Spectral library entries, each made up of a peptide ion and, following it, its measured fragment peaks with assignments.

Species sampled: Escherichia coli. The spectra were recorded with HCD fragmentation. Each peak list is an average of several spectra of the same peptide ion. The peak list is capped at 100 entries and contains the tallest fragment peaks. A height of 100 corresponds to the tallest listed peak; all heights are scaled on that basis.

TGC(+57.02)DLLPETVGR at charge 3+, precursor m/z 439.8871
101.071: 7 / 102.055: 24 [imm(E)] / 104.053: 20 / 110.072: 32 / 115.087: 5 /
120.081: 89 / 124.522: 5 / 124.527: 14 / 124.540: 15 / 124.553: 14 /
124.563: 10 / 129.066: 6 / 129.102: 28 / 130.086: 16 / 131.081: 4 [a2] /
133.043: 10 [imm(C(cam))] / 136.076: 34 / 141.102: 8 / 143.118: 6 / 147.113: 26 /
155.081: 7 / 157.133: 9 / 158.092: 11 [y1-NH3] / 159.076: 7 [b2] / 159.092: 5 /
166.061: 29 / 169.097: 16 / 173.092: 8 / 173.128: 8 / 175.119: 36 [y1] /
183.113: 11 / 183.149: 6 / 185.128: 7 / 185.165: 6 / 187.108: 5 /
187.144: 5 / 197.128: 8 / 199.108: 21 / 199.180: 24 / 201.087: 15 /
201.123: 17 / 207.124: 14 / 211.144: 6 / 213.159: 6 / 215.114: 8 [y2-NH3] /
215.139: 9 / 223.155: 24 / 226.118: 8 / 227.102: 23 / 227.175: 10 /
229.118: 8 / 232.140: 9 [y2] / 233.165: 7 / 235.119: 100 / 245.077: 6 /
251.150: 18 / 260.197: 11 / 272.124: 22 / 274.212: 11 / 276.065: 12 /
298.139: 11 / 301.774: 13 / 319.107: 6 [b3] / 320.674: 7 [y6-H2O++] / 326.205: 8 /
328.150: 7 [internal-PET] / 329.679: 15 [y6++] / 331.208: 9 [y3] / 333.086: 10 [internal-GC(+57.02)D] / 343.124: 6 /
348.203: 12 / 355.197: 6 / 369.224: 8 / 389.148: 5 [internal-C(+57.02)DL] / 416.123: 9 [b4-H2O] /
423.183: 5 / 432.256: 54 [y4] / 434.134: 26 [b4] / 434.235: 48 / 482.308: 6 /
502.195: 10 / 504.267: 12 / 505.273: 40 / 519.223: 12 [a5] / 529.207: 8 [b5-H2O] /
531.270: 83 / 537.273: 5 / 543.288: 11 [y5-H2O] / 547.218: 14 [b5] / 554.348: 6 /
561.299: 34 [y5] / 603.335: 9 / 640.342: 7 [y6-H2O] / 644.354: 44 / 650.345: 10 /
651.404: 12 / 658.352: 70 [y6] / 764.440: 5 / 780.413: 7 / 781.414: 9
Match confidence: near certain

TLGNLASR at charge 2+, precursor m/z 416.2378
58.065: 1 / 60.045: 1 [imm(S)] / 60.056: 2 / 68.594: 1 / 69.070: 3 /
70.065: 11 / 72.081: 28 / 74.060: 12 [a1] / 84.045: 5 / 84.081: 6 /
86.097: 100 [imm(L/I)] / 87.055: 3 [imm(N)] / 101.071: 15 / 102.055: 2 / 110.071: 2 /
112.087: 3 [imm(R-NH3)] / 113.071: 1 / 115.087: 9 / 116.071: 2 / 120.081: 6 /
126.128: 1 / 127.050: 2 / 129.102: 8 / 130.061: 1 / 130.086: 3 /
136.076: 2 / 142.123: 5 / 143.081: 4 / 143.118: 7 [internal-LG-CO] / 147.112: 5 /
157.133: 2 [internal-LA-CO] / 158.092: 6 [y1-NH3] / 159.076: 2 [internal-AS] / 169.133: 2 / 171.113: 1 [internal-LG] /
172.071: 8 [internal-GN] / 173.092: 1 / 173.128: 4 / 175.119: 21 [y1] / 183.112: 1 /
185.129: 2 [internal-LA] / 185.165: 12 / 187.144: 90 [a2] / 197.129: 2 [b2-H2O] / 200.139: 1 [internal-NL-CO] /
201.123: 2 / 213.160: 3 / 215.139: 11 [b2] / 226.118: 1 / 228.134: 1 [internal-NL] /
240.133: 2 / 242.150: 1 / 245.125: 4 [y2-NH3] / 253.093: 1 / 254.149: 2 [b3-H2O] /
257.160: 3 / 262.141: 4 / 270.144: 4 / 272.160: 1 [b3] / 274.187: 5 /
286.155: 1 / 288.155: 1 / 311.170: 1 / 316.160: 3 [y3-NH3] / 333.185: 9 [y3] /
341.182: 1 / 356.192: 1 [internal-GNLA] / 446.270: 5 [y4] / 474.270: 2 / 543.287: 1 [y5-NH3] /
560.316: 2 [y5] / 575.313: 5 / 600.309: 2 [y6-NH3] / 617.336: 25 [y6] / 620.322: 3
Match confidence: near certain

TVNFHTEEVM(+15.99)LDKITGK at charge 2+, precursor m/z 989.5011
101.071: 7 / 102.055: 2 [imm(E)] / 104.053: 17 [imm(M)] / 110.072: 12 [imm(H)] / 120.081: 3 [imm(F)] /
128.107: 4 / 129.102: 25 [y1-H2O] / 130.086: 5 [y1-NH3] / 136.076: 4 / 141.102: 3 /
147.113: 8 [y1] / 155.118: 3 / 169.097: 3 / 171.149: 8 / 173.128: 100 [a2] /
183.113: 2 [b2-H2O] / 186.124: 4 [y2-H2O] / 199.144: 5 / 200.139: 2 / 201.123: 24 [b2] /
204.134: 10 [y2] / 214.118: 3 [internal-VN] / 217.137: 4 / 218.150: 4 / 226.118: 4 /
234.124: 5 / 239.114: 5 [internal-HT] / 244.128: 6 [internal-DK] / 273.684: 2 / 285.134: 5 [internal-FH] /
297.155: 6 [b3-H2O] / 300.155: 2 / 305.182: 21 [y3] / 315.166: 8 [b3] / 343.205: 2 /
360.155: 2 / 381.166: 4 / 387.740: 5 / 399.176: 7 [internal-NFH] / 418.265: 10 [y4] /
453.258: 8 / 458.262: 2 [internal-DKIT] / 470.305: 3 / 479.715: 3 [b8++] / 488.254: 2 /
497.199: 2 [internal-HTEE] / 500.223: 3 [internal-NFHT] / 500.926: 2 / 515.261: 3 / 546.360: 12 [y5] /
571.300: 2 [a5] / 587.963: 4 / 588.300: 3 / 596.268: 2 / 599.290: 4 [b5] /
601.344: 3 / 628.363: 3 / 629.260: 3 / 631.695: 2 / 643.378: 3 [y6-H2O] /
654.441: 3 / 654.673: 4 / 655.001: 3 / 655.329: 5 / 661.387: 22 [y6] /
682.355: 4 / 682.866: 3 / 700.326: 3 / 702.383: 3 / 741.889: 9 /
750.890: 15 / 756.471: 2 / 758.307: 9 / 759.294: 3 / 774.470: 25 [y7] /
798.463: 3 / 811.366: 2 [b7-H2O] / 824.430: 4 / 829.386: 6 [b7] / 853.972: 2 /
858.371: 3 / 862.485: 4 / 863.925: 2 / 872.440: 6 / 872.938: 8 /
881.444: 17 / 898.002: 3 / 905.511: 18 / 931.464: 2 / 940.410: 4 [b8-H2O] /
941.401: 3 [b8-NH3] / 946.536: 7 / 958.425: 24 [b8] / 1004.585: 5 / 1039.486: 3 [b9-H2O] /
1057.493: 15 [b9] / 1059.516: 3 / 1133.622: 3 / 1188.534: 4 / 1262.663: 4
Match confidence: near certain

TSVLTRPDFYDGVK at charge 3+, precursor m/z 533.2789
110.072: 16 / 112.087: 2 [imm(R-NH3)] / 114.091: 2 / 115.087: 4 / 116.071: 38 /
117.066: 3 / 120.081: 36 [imm(F)] / 124.533: 9 / 124.543: 9 / 127.050: 4 /
129.102: 60 [y1-H2O] / 130.086: 63 [y1-NH3] / 136.076: 47 [imm(Y)] / 141.102: 4 / 143.081: 28 /
143.118: 16 / 145.061: 8 / 147.113: 100 [y1] / 157.097: 3 [internal-GV] / 157.134: 6 /
159.076: 3 / 159.113: 32 [internal-SV-CO] / 161.092: 97 [a2] / 169.097: 3 [internal-SV-H2O] / 169.133: 11 /
171.076: 22 [b2-H2O] / 171.113: 5 / 175.119: 11 / 183.113: 2 / 185.165: 21 [internal-VL-CO] /
187.071: 3 / 187.108: 13 [internal-SV] / 187.144: 7 [internal-LT-CO] / 189.087: 61 [b2] / 197.128: 10 [internal-LT-H2O] /
198.124: 10 / 199.180: 11 / 200.139: 6 / 201.123: 7 / 213.087: 6 [internal-PD] /
213.160: 9 [internal-VL] / 215.139: 17 [internal-LT] / 218.150: 16 / 225.123: 5 / 226.118: 7 /
241.130: 8 / 242.150: 2 / 243.134: 14 / 246.181: 12 [y2] / 258.156: 3 [internal-TR] /
268.165: 2 / 270.145: 32 [b3-H2O] / 279.097: 2 [internal-YD] / 288.155: 10 [b3] / 301.783: 14 /
303.202: 68 [y3] / 336.118: 2 [internal-YDG] / 371.240: 7 [internal-LTR] / 418.229: 9 [y4] / 470.234: 3 [internal-TRPD] /
470.308: 6 [internal-VLTR] / 557.341: 3 / 569.376: 14 / 581.292: 3 [y5] / 583.320: 11 /
599.298: 19 [y10++] / 638.245: 3 [internal-PDFYD] / 655.840: 45 [y11++] / 682.388: 10 / 684.402: 6 /
705.374: 31 [y12++] / 728.361: 12 [y6] / 730.386: 5 / 748.891: 15 [y13++] / 769.420: 4 /
829.457: 5 / 838.403: 13 / 895.394: 10 / 940.441: 15 [y8] / 952.411: 8 /
1008.478: 19 / 1051.482: 2 / 1065.501: 18 / 1107.547: 18 / 1136.572: 10 /
1165.571: 17 / 1194.578: 8 / 1235.640: 8 / 1251.600: 8 / 1263.634: 7
Match confidence: near certain

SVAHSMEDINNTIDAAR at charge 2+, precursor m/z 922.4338
129.102: 15 / 130.087: 10 / 147.113: 19 / 152.082: 4 / 156.077: 5 /
159.113: 26 [a2] / 166.061: 5 / 175.119: 36 [y1] / 180.077: 10 / 181.109: 26 [internal-AH-CO] /
187.071: 3 [internal-DA] / 187.108: 25 [b2] / 192.077: 8 / 209.103: 44 [internal-AH] / 225.098: 26 [internal-HS] /
246.156: 7 [y2] / 258.145: 6 [b3] / 278.125: 7 [internal-AHS-H2O] / 296.135: 17 [internal-AHS] / 317.193: 72 [y3] /
336.166: 5 / 367.208: 47 [a4] / 395.203: 51 [b4] / 432.220: 17 [y4] / 437.214: 5 /
454.241: 9 [a5] / 464.225: 12 [b5-H2O] / 482.236: 38 [b5] / 545.305: 8 [y5] / 556.218: 5 /
595.266: 10 [b6-H2O] / 600.208: 6 / 613.276: 11 [b6] / 646.353: 9 [y6] / 671.246: 5 /
742.319: 12 [b7] / 760.397: 11 [y7] / 784.862: 12 [y14-H2O++] / 793.866: 25 [y14++] / 820.378: 9 [y15-H2O++] /
829.383: 14 [y15++] / 857.343: 20 [b8] / 874.437: 32 [y8] / 913.434: 16 [p-H2O++] / 913.928: 21 [p-NH3++] /
970.430: 9 [b9] / 987.522: 38 [y9] / 1102.549: 33 [y10] / 1213.589: 5 [y11-H2O] / 1231.592: 38 [y11] /
1362.632: 50 [y12] / 1431.657: 9 [y13-H2O] / 1432.652: 10 [y13-H2O isotope] / 1449.663: 100 [y13] / 1586.723: 10 [y14] /
1657.764: 4 [y15]
Match confidence: near certain